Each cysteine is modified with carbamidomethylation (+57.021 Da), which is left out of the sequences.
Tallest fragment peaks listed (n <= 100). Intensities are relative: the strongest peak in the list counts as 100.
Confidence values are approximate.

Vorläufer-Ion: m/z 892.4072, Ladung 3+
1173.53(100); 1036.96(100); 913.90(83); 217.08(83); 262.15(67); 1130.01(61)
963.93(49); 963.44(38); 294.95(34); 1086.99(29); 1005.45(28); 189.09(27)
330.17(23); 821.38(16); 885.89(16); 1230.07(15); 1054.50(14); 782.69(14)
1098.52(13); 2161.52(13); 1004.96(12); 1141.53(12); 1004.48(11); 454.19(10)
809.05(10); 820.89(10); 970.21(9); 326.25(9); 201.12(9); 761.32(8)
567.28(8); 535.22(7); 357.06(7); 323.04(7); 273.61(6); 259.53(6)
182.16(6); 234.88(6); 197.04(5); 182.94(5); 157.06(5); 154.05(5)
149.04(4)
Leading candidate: SEISSVM[Oxidation]VGETEASSSSQDKDKDSR (high)
PTMs: oxidation on M7
Molecular formula: C104H175N31O49S
Precursor error: +4.6 ppm
Source protein: Serine/threonine-protein phosphatase 4 regulatory subunit 2 (PPP4R2, Q9NY27)
Location: 266-290
Organism: Homo sapiens
Fragment matches: 189.09 [a2] | 201.12 [internal-IS] | 217.08 [b2] | 262.15 [y2] | 330.17 [b3] | 782.69 [y22^3] | 820.89 [y15^2] | 913.90 [y17^2] | 963.44 [y18^2] | 963.93 [y18^2+i] | 1004.96 [y19-CH4SO^2] | 1005.45 [y19-CH4SO^2+i] | 1036.96 [y19^2] | 1130.01 [y21^2] | 1141.53 [y22-CH4SO^2] | 1173.53 [y22^2] | 1230.07 [y23^2]

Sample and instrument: Sample origin: Homo sapiens. Method used for fragmentation: HCD.